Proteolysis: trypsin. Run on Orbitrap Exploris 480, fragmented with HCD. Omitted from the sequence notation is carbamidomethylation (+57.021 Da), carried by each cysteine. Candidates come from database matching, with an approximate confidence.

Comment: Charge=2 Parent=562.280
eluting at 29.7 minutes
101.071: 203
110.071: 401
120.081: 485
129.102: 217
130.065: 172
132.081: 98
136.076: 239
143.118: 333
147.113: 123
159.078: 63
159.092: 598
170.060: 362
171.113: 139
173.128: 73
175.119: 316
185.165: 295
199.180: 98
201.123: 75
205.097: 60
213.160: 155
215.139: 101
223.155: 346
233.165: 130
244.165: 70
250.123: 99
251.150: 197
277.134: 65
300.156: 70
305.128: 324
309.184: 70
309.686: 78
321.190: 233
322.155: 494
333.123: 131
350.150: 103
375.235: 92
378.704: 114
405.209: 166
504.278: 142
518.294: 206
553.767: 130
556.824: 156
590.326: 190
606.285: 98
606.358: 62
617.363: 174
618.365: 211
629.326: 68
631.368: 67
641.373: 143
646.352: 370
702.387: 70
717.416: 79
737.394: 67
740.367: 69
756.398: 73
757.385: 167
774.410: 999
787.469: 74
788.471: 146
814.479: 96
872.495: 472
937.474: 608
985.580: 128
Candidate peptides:
1. WYQQLTER (0.99)
Molecular formula: C51H74N14O15
Monoisotopic mass: 1122.5458 Da
Explained intensity: 39%
Backbone bonds with an ion: 6 of 7
Precursor neutral mass: 1122.545 Da
Order taken from the database: T6-E7
Ion assignments: 774.410: y6+, 937.474: y7+, 159.092: W immonium, 322.155: a2+, 646.352: y5+, 175.119: y1+, 136.076: Y immonium, 518.294: y4+, 101.071: Q immonium, 757.385: y6-NH3+, 405.209: y3+, 553.767: parent-NH3++, 378.704: y6-H2O++, 350.150: b2+, 756.398: y6-H2O+, 629.326: y5-NH3+